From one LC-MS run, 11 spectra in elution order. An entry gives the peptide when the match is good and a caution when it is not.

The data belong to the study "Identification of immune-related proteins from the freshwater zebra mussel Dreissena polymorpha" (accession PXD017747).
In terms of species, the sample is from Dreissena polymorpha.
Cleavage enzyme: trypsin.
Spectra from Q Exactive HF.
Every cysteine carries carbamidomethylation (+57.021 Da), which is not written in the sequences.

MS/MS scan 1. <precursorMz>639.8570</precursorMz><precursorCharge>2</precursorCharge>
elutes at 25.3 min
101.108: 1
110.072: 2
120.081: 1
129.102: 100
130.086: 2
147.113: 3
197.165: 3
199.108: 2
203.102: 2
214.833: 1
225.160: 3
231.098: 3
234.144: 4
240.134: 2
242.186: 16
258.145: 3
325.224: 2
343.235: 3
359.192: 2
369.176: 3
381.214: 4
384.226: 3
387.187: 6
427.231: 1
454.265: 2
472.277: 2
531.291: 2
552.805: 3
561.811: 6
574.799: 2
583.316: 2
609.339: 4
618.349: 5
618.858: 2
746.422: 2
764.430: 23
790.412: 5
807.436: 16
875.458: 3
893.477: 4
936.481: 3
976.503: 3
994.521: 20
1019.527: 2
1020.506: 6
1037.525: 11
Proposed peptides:
1. IKTEPTGK[+43.0058]FSK: good
What each peak is: 101.108 (K immonium) | 120.081 (F immonium) | 129.102 (y1-H2O) | 130.086 (y1-NH3) | 147.113 (y1) | 225.160 (b2-NH3) | 234.144 (y2) | 242.186 (b2) | 325.224 (b3-H2O) | 343.235 (b3) | 359.192 (int(KTE)) | 381.214 (y3) | 427.231 (int(PTGK[+43.0058])) | 454.265 (b4-H2O) | 472.277 (b4) | 574.799 (y10-NH3++) | 583.316 (y10++) | 609.339 (y5) | 790.412 (y7-NH3) | 807.436 (y7) | 936.481 (y8) | 1019.527 (y9-H2O) | 1020.506 (y9-NH3) | 1037.525 (y9)

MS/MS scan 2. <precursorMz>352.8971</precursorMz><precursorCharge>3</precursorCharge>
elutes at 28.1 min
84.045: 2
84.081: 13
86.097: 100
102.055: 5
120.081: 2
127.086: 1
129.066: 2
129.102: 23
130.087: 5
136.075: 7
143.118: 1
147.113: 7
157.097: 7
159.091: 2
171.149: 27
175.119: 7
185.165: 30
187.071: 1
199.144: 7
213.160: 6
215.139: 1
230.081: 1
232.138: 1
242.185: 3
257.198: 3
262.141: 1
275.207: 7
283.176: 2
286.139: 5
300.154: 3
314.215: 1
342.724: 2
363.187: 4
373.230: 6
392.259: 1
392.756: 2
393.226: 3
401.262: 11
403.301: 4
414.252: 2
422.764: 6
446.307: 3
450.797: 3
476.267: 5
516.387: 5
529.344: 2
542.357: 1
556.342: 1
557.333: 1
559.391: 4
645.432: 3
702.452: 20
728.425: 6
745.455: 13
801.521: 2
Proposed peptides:
1. [+43.0058]-IVVGEIKKK: tentative
2. IVVGEIK[+43.0058]KK: speculative
These differ only in where the modification sits.
What each peak is (first sequence): 84.045 (E-H2O immonium) | 84.081 (K-NH3 immonium) | 86.097 (L/I immonium) | 102.055 (E immonium) | 129.102 (a1) | 130.087 (y1-NH3) | 147.113 (y1) | 157.097 (b1) | 171.149 (int(VV-CO)) | 187.071 (int(GE)) | 199.144 (int(VV)) | 242.185 (int(IK)) | 257.198 (y2-H2O) | 275.207 (y2) | 286.139 (int(VGE)) | 300.154 (int(GEI)) | 314.215 (y5-H2O++) | 342.724 (y6-H2O++) | 392.259 (y7-H2O++) | 392.756 (y7-NH3++) | 401.262 (y7++) | 403.301 (y3) | 450.797 (y8++) | 516.387 (y4) | 645.432 (y5) | 702.452 (y6) | 801.521 (y7)

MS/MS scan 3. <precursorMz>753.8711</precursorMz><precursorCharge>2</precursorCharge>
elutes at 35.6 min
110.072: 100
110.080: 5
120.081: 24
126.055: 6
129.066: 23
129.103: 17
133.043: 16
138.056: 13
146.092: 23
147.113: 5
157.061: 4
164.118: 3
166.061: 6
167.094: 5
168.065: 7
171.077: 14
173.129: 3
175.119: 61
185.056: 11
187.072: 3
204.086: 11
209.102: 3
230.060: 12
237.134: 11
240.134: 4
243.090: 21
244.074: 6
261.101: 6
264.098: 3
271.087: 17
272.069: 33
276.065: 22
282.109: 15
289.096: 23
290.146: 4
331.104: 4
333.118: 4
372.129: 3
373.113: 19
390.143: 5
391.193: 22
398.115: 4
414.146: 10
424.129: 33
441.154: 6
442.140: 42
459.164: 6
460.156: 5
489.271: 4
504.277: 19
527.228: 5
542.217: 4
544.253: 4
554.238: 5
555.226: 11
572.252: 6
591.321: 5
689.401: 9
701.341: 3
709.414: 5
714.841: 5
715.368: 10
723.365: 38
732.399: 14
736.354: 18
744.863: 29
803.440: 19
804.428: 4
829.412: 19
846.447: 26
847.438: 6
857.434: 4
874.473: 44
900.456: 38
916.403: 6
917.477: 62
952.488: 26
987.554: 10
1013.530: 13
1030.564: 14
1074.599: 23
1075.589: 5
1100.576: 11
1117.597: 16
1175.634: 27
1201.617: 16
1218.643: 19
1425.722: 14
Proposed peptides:
1. QCTSIANGK[+43.0058]ITDR: good
What each peak is: 133.043 (C(cam) immonium) | 175.119 (y1) | 261.101 (a2) | 271.087 (b2-H2O) | 272.069 (b2-NH3) | 289.096 (b2) | 290.146 (y2) | 372.129 (b3-H2O) | 373.113 (b3-NH3) | 390.143 (b3) | 391.193 (y3) | 459.164 (b4-H2O) | 504.277 (y4) | 572.252 (b5-H2O) | 715.368 (y6-NH3) | 732.399 (y6) | 744.863 (parent-H2O++) | 829.412 (y7-NH3) | 846.447 (y7) | 900.456 (y8-NH3) | 917.477 (y8) | 1013.530 (y9-NH3) | 1030.564 (y9) | 1100.576 (y10-NH3) | 1117.597 (y10) | 1201.617 (y11-NH3) | 1218.643 (y11)

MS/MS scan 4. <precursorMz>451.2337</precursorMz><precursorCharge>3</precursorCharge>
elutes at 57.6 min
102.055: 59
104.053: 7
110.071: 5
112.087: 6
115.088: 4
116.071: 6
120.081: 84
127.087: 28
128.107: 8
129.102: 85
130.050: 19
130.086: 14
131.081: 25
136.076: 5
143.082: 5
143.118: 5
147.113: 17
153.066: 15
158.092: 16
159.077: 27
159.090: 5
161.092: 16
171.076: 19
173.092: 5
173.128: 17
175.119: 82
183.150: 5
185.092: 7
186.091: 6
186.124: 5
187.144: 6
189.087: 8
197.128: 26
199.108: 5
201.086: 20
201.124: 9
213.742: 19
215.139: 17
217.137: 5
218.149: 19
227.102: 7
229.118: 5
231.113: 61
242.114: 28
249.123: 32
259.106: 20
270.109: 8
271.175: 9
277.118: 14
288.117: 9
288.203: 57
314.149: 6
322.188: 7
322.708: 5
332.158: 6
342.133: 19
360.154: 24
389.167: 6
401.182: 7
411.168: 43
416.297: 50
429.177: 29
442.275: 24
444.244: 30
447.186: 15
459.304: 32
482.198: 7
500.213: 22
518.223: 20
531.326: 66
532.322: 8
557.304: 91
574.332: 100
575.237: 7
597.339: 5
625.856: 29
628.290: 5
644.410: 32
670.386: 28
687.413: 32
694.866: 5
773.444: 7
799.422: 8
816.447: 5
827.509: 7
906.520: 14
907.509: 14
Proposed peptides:
1. EFTSAEIDK[+43.0058]LR: good
What each peak is: 102.055 (a1) | 112.087 (R-NH3 immonium) | 120.081 (F immonium) | 131.081 (int(SA-CO)) | 158.092 (y1-NH3) | 159.077 (int(SA)) | 161.092 (int(TS-CO)) | 171.076 (int(TS-H2O)) | 173.092 (int(AE-CO)) | 175.119 (y1) | 189.087 (int(TS)) | 201.086 (int(AE)) | 201.124 (int(ID-CO)) | 229.118 (int(ID)) | 249.123 (a2) | 259.106 (b2-H2O) | 270.109 (int(SAE-H2O)) | 271.175 (y2-NH3) | 277.118 (b2) | 288.117 (int(SAE)) | 288.203 (y2) | 360.154 (b3-H2O) | 389.167 (int(TSAE)) | 442.275 (y3-NH3) | 444.244 (y7++) | 447.186 (b4-H2O) | 459.304 (y3) | 518.223 (b5-H2O) | 557.304 (y4-NH3) | 574.332 (y4) | 670.386 (y5-NH3) | 687.413 (y5) | 799.422 (y6-NH3) | 816.447 (y6)

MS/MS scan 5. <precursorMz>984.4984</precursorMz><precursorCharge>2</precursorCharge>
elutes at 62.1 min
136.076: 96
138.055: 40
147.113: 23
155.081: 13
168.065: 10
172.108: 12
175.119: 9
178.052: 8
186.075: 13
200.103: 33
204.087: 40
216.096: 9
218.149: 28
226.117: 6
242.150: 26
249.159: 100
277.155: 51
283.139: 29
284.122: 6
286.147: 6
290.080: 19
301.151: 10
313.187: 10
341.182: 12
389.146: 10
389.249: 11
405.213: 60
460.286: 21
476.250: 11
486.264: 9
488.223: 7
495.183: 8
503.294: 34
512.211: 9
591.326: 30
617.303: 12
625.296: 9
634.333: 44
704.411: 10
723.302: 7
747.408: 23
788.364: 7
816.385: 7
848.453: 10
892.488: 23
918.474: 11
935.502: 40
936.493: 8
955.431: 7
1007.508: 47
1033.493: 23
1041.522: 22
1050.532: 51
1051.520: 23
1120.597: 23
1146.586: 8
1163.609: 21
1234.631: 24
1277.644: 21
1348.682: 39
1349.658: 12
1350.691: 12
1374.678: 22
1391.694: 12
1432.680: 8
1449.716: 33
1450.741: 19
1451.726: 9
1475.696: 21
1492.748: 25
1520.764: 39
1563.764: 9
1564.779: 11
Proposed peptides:
1. YLQATNNLDSTIMNK[+43.0058]AK: good
What each peak is: 136.076 (Y immonium) | 147.113 (y1) | 172.108 (int(QA-CO)) | 200.103 (int(QA)) | 216.096 (int(TN)) | 218.149 (y2) | 242.150 (int(LQ)) | 249.159 (a2) | 277.155 (b2) | 283.139 (int(QAT-H2O)) | 301.151 (int(QAT)) | 313.187 (int(LQA)) | 389.249 (y3) | 405.213 (b3) | 476.250 (b4) | 486.264 (y4-NH3) | 503.294 (y4) | 617.303 (y5-NH3) | 634.333 (y5) | 747.408 (y6) | 788.364 (b7-NH3) | 848.453 (y7) | 918.474 (b8) | 935.502 (y8) | 1033.493 (b9) | 1050.532 (y9) | 1146.586 (y10-NH3) | 1163.609 (y10) | 1277.644 (y11) | 1374.678 (y12-NH3) | 1391.694 (y12) | 1475.696 (y13-NH3) | 1492.748 (y13) | 1563.764 (y14) | 1564.779 (y14 isotope)

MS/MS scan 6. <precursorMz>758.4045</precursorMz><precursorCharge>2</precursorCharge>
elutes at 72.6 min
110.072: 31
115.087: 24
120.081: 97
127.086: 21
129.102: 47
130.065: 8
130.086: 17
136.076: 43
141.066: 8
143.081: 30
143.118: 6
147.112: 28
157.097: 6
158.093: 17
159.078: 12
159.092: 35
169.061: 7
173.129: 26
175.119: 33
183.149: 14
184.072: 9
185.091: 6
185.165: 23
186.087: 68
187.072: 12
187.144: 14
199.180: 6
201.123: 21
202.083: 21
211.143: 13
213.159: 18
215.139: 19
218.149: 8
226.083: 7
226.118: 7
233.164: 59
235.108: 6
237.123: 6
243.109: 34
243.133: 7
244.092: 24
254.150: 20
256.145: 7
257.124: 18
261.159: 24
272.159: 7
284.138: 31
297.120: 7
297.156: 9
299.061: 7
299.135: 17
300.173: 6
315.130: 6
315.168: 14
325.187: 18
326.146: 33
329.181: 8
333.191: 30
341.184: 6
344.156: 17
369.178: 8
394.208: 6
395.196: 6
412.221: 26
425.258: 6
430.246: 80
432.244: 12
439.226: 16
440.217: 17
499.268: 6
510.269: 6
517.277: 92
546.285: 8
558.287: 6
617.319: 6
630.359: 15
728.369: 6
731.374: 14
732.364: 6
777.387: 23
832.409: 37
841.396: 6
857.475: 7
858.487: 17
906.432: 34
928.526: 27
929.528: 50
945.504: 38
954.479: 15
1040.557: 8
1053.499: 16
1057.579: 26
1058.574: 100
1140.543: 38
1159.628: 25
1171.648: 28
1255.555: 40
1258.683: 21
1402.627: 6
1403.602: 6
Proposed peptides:
1. N[+0.9840]AGLTILTNANVDAK: good
2. NAGLTILTNANVDAK at M+1: speculative
The extra dalton could be deamidation or an isotope peak.
What each peak is (first sequence): 129.102 (y1-H2O) | 130.086 (y1-NH3) | 147.112 (y1) | 159.078 (a2) | 169.061 (b2-H2O) | 187.072 (b2) | 201.123 (y2-NH3) | 218.149 (y2) | 226.083 (b3-H2O) | 244.092 (b3) | 315.168 (y3-H2O) | 432.244 (y4) | 440.217 (b5-H2O) | 546.285 (y5) | 617.319 (y6) | 731.374 (y7) | 832.409 (y8) | 945.504 (y9) | 1040.557 (y10-H2O) | 1058.574 (y10) | 1159.628 (y11)

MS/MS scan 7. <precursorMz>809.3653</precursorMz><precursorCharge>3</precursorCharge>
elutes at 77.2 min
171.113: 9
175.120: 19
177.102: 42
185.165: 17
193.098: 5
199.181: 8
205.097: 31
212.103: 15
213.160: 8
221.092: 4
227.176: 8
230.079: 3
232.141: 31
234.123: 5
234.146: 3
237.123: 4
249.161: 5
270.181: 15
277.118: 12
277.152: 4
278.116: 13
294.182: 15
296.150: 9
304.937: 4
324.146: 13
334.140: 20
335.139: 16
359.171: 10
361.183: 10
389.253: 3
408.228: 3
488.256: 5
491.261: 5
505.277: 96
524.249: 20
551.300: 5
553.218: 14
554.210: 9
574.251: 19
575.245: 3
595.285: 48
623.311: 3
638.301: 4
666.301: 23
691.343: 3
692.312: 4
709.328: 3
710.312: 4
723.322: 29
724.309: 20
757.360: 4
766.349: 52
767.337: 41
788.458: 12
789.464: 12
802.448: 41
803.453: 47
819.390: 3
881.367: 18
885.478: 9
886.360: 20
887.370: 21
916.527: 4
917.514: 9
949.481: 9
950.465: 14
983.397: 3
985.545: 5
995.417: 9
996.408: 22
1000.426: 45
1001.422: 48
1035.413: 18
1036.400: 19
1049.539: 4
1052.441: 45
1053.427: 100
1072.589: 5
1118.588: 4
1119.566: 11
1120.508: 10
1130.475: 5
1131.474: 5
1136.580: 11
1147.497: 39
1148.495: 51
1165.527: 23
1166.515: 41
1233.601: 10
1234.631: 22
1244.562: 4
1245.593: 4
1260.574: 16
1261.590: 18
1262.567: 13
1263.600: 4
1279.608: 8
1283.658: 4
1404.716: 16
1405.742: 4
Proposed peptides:
1. HWNDIGYNFLIGN[+0.9840]DGNAYEGR: good
What each peak is: 171.113 (int(IG)) | 175.120 (y1) | 193.098 (int(GY-CO)) | 199.181 (int(LI-CO)) | 221.092 (int(GY)) | 227.176 (int(LI)) | 230.079 (int(ND)) | 232.141 (y2) | 278.116 (int(YN)) | 296.150 (a2) | 324.146 (b2) | 361.183 (y3) | 524.249 (y4) | 553.218 (b4) | 574.251 (b9++) | 575.245 (y11-NH3++) | 595.285 (y5) | 638.301 (a5) | 666.301 (b5) | 692.312 (y6-NH3) | 709.328 (y6) | 723.322 (b6) | 766.349 (y7) | 881.367 (y8) | 983.397 (b8-NH3) | 996.408 (y9) | 1000.426 (b8) | 1001.422 (b8 isotope) | 1035.413 (y10-H2O) | 1036.400 (y10-NH3) | 1053.427 (y10) | 1130.475 (b9-NH3) | 1131.474 (b9-NH3 isotope) | 1147.497 (b9) | 1148.495 (y11-H2O) | 1166.515 (y11) | 1260.574 (b10) | 1261.590 (y12-H2O) | 1262.567 (y12-NH3) | 1279.608 (y12)

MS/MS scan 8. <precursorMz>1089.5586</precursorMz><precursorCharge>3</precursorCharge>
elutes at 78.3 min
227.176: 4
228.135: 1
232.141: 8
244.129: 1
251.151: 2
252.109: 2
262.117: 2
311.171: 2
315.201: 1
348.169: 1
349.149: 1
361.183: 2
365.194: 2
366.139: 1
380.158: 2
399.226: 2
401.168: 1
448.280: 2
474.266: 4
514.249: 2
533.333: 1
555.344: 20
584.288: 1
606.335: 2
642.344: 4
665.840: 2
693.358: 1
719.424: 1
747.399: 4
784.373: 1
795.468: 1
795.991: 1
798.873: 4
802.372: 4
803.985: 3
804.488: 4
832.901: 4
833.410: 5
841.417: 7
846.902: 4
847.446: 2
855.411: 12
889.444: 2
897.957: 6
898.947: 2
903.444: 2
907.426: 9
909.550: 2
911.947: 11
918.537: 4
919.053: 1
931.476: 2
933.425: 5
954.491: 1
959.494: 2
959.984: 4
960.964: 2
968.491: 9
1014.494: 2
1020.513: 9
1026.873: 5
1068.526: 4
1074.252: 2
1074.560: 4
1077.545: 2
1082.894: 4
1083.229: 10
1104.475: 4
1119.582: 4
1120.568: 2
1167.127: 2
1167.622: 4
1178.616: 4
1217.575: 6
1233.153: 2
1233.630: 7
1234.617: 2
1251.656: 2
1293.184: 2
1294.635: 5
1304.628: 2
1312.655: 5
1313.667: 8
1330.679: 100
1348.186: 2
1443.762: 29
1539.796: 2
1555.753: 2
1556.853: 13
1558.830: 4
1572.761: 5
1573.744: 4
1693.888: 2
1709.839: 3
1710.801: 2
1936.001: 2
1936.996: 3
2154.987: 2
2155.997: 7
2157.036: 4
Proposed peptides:
1. LLGDDKCMGNILQNHLLPNVICSSVIEGR at M+1: firm
What each peak is: 227.176 (b2) | 228.135 (int(NI)) | 232.141 (y2) | 244.129 (int(DK)) | 251.151 (int(HL)) | 252.109 (int(NH)) | 311.171 (int(PNV)) | 361.183 (y3) | 365.194 (y7-H2O++) | 399.226 (b4) | 401.168 (int(LGDD)) | 474.266 (y4) | 514.249 (b5) | 584.288 (int(PNVIC)) | 642.344 (b6) | 665.840 (b12++) | 747.399 (y7) | 784.373 (b7-H2O) | 802.372 (b7) | 846.902 (b15-NH3++) | 847.446 (y15++) | 855.411 (b15++) | 903.444 (b16-NH3++) | 907.426 (y8) | 911.947 (b16++) | 933.425 (b8) | 959.494 (b17-H2O++) | 959.984 (b17-NH3++) | 968.491 (b17++) | 1020.513 (y9) | 1083.229 (parent-H2O+++) | 1104.475 (b10) | 1119.582 (y10) | 1167.127 (y21++) | 1167.622 (y21++ isotope) | 1217.575 (b11) | 1233.630 (y11) | 1294.635 (b23-H2O++) | 1312.655 (y23++) | 1313.667 (y12-NH3) | 1330.679 (y12) | 1443.762 (y13) | 1539.796 (y14-NH3) | 1555.753 (b14-NH3) | 1556.853 (y14) | 1572.761 (b14) | 1693.888 (y15) | 1709.839 (b15) | 1936.001 (b17) | 1936.996 (b17 isotope)

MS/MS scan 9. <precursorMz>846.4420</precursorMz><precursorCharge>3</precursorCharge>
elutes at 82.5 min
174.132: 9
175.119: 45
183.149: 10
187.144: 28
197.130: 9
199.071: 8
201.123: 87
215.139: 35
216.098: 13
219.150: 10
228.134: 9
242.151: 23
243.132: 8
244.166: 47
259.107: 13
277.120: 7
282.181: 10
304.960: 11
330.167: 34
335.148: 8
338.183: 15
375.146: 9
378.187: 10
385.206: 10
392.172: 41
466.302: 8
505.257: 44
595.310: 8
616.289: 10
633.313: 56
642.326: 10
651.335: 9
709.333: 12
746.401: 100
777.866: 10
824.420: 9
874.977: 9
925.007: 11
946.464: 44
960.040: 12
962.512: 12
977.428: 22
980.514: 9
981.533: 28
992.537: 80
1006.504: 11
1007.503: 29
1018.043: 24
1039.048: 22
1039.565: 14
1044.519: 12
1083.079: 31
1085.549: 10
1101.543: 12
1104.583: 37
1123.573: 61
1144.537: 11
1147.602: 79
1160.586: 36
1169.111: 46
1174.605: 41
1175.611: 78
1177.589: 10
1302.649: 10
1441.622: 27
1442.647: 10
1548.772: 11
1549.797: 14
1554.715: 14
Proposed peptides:
1. TVEMDLTRPSK[+43.0058]IMFVLQIGCR: good
What each peak is: 175.119 (y1) | 187.144 (int(LT-CO)) | 197.130 (int(LT-H2O)) | 201.123 (b2) | 215.139 (int(LT)) | 242.151 (int(LQ)) | 330.167 (b3) | 335.148 (y2) | 375.146 (y3-NH3) | 378.187 (int(MFV)) | 392.172 (y3) | 505.257 (y4) | 616.289 (y5-NH3) | 633.313 (y5) | 642.326 (b11-H2O++) | 651.335 (b11++) | 746.401 (y6) | 925.007 (y15++) | 946.464 (b8) | 981.533 (y16++) | 992.537 (y8) | 1039.048 (y17++) | 1104.583 (y18++) | 1123.573 (y9) | 1160.586 (y19-NH3++) | 1169.111 (y19++)

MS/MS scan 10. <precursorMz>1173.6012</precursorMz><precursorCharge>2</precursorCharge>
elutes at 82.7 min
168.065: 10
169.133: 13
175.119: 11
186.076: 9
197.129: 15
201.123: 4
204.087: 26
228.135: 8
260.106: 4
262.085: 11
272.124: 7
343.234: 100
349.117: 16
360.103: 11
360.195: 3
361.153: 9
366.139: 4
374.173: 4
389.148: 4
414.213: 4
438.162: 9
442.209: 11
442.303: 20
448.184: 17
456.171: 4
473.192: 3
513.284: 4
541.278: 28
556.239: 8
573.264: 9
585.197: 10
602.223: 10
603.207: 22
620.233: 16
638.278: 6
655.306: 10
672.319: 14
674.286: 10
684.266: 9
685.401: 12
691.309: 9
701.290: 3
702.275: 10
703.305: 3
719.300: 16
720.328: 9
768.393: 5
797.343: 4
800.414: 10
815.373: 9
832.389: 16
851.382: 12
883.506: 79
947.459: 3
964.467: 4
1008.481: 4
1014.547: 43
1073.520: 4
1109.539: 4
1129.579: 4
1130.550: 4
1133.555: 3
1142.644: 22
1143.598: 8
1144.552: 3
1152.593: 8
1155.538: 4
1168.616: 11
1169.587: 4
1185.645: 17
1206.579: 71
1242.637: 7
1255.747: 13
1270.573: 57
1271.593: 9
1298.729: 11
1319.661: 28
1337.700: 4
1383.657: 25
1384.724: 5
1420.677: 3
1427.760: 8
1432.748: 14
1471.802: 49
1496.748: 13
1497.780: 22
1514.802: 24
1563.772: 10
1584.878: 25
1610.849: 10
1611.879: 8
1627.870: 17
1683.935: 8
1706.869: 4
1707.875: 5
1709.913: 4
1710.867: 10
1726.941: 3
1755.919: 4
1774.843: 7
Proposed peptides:
1. DGVSNM[+15.9949]VISEIK[+43.0058]MPTGWVPVK: good
What each peak is: 272.124 (b3) | 343.234 (y3) | 349.117 (int(SNM[+15.9949])) | 360.195 (int(M[+15.9949]VI)) | 361.153 (int(NM[+15.9949]V)) | 442.209 (int(PTGW)) | 442.303 (y4) | 448.184 (int(VSNM[+15.9949])) | 456.171 (b5-NH3) | 473.192 (b5) | 513.284 (int(IK[+43.0058]MP)) | 541.278 (int(PTGWV)) | 556.239 (b6-CH4SO) | 602.223 (b6-H2O) | 603.207 (b6-NH3) | 620.233 (b6) | 655.306 (b7-CH4SO) | 685.401 (y6) | 691.309 (a7) | 701.290 (b7-H2O) | 702.275 (b7-NH3) | 719.300 (b7) | 768.393 (b8-CH4SO) | 815.373 (b8-NH3) | 832.389 (b8) | 851.382 (b16-NH3++) | 883.506 (y8) | 1014.547 (y9) | 1168.616 (y10-NH3) | 1185.645 (y10) | 1298.729 (y11) | 1427.760 (y12) | 1496.748 (b14-CH4SO) | 1497.780 (y13-NH3) | 1514.802 (y13) | 1610.849 (y14-NH3) | 1627.870 (y14) | 1709.913 (y15-NH3) | 1726.941 (y15)

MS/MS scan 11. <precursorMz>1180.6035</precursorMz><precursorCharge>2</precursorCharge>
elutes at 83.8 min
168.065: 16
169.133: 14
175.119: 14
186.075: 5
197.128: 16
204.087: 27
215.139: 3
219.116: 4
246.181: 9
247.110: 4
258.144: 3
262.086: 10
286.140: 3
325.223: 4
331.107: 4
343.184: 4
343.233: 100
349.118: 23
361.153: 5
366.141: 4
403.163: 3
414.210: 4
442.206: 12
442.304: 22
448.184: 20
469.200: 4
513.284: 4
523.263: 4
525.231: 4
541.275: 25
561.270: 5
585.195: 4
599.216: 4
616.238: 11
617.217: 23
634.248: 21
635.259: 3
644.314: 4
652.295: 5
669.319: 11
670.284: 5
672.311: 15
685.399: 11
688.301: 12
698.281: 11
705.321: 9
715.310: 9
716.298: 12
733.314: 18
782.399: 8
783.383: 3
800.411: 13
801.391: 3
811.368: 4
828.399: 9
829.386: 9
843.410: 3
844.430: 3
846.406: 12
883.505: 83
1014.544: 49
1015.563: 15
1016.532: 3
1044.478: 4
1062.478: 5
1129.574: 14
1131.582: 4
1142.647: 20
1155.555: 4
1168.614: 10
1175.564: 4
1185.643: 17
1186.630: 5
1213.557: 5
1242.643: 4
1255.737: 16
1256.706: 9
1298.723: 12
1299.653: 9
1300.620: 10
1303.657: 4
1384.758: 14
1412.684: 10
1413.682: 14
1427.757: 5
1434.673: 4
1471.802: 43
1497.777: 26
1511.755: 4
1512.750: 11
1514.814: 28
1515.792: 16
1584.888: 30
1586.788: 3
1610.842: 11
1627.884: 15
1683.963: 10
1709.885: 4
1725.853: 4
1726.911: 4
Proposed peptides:
1. DGISNM[+15.9949]VISEIK[+43.0058]MPTGWVPVK: good
What each peak is: 169.133 (int(VP-CO)) | 197.128 (int(VP)) | 219.116 (int(M[+15.9949]V-CO)) | 246.181 (y2) | 247.110 (int(M[+15.9949]V)) | 258.144 (a3) | 262.086 (int(NM[+15.9949])) | 286.140 (b3) | 325.223 (y3-H2O) | 331.107 (int(SNM[+15.9949]-H2O)) | 343.233 (y3) | 349.118 (int(SNM[+15.9949])) | 361.153 (int(NM[+15.9949]V)) | 442.206 (int(PTGW)) | 442.304 (y4) | 448.184 (int(SNM[+15.9949]V)) | 469.200 (b5-H2O) | 513.284 (int(IK[+43.0058]MP)) | 541.275 (int(PTGWV)) | 616.238 (b6-H2O) | 617.217 (b6-NH3) | 634.248 (b6) | 669.319 (b7-CH4SO) | 685.399 (y6) | 705.321 (a7) | 715.310 (b7-H2O) | 716.298 (b7-NH3) | 733.314 (b7) | 782.399 (b8-CH4SO) | 828.399 (b8-H2O) | 829.386 (b8-NH3) | 846.406 (b8) | 883.505 (y8) | 1014.544 (y9) | 1044.478 (b10-H2O) | 1062.478 (b10) | 1168.614 (y10-NH3) | 1175.564 (b11) | 1185.643 (y10) | 1298.723 (y11) | 1427.757 (y12) | 1497.777 (y13-NH3) | 1514.814 (y13) | 1610.842 (y14-NH3) | 1627.884 (y14)